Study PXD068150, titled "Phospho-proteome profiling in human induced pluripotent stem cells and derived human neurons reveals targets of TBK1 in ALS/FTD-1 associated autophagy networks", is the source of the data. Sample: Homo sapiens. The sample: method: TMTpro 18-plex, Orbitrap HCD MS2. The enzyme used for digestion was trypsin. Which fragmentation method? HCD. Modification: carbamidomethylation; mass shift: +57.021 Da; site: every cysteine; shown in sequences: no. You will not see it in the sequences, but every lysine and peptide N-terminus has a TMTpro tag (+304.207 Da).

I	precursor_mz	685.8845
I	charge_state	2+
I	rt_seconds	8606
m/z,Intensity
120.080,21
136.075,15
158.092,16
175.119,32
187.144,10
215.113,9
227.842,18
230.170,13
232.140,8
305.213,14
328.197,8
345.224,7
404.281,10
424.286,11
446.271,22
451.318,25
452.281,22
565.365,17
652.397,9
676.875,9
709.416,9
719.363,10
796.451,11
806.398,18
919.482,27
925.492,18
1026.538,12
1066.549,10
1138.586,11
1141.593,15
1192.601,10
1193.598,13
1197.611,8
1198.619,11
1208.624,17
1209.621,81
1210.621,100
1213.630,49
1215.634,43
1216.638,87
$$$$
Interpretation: FLSGSETLGR, probability 99%
Mods: only the fixed ones; Theoretical neutral mass: 1369.7526 Da; Intensity explained: 36%; Bonds covered: 9 of 9; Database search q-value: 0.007; Source protein: E3 ubiquitin-protein ligase UBR5 (UBR5, O95071); Position in protein: 113-122; Species: Homo sapiens; Observed mass: 1369.754 Da; Peptide ends: one end was not made by the enzyme; Order not fixed by the main ion series: none
Marked peaks: y1 175.119 | y9 919.482 | b1 452.281 | y4 446.271 | immonium F 120.080 | y8 806.398 | b6 925.492 | b2 565.365 | y1-NH3 158.092 | intact tag 305.213 | b7 1026.538 | a1 424.286 | b5 796.451 | y7 719.363 | precursor-H2O(2+) 676.875 | b3 652.397 | b4 709.416 | y2-NH3 215.113 | y2 232.140 | y3-NH3 328.197 | y3 345.224